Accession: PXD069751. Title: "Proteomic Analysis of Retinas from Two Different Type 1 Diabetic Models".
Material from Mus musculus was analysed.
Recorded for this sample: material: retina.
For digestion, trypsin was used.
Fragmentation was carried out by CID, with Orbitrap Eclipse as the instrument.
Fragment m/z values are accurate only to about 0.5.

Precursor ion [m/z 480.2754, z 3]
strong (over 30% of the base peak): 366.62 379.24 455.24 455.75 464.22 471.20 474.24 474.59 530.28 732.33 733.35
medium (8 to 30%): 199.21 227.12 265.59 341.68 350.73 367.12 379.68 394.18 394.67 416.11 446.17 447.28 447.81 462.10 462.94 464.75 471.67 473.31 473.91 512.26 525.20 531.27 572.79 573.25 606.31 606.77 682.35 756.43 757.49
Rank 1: QVRAADPDLKGLR (90%)
Calculated monoisotopic mass: 1437.8052 Da
Explained intensity: 19%
Source protein: Isoform 2 of Coiled-coil domain-containing protein 162 (Ccdc162, Q0VG85-2)
Location: 221-233
Protein's organism: Mus musculus
Observed mass: 1437.804 Da
Residues the ladder does not order: Q1-V2, R3-A4, A5-L9, K10-R13
Explained peaks: 473.31 (y4), 606.31 (y11^2+), 455.24 (b4), 367.12 (b3-NH3), 474.24 (prec-H2O^3+)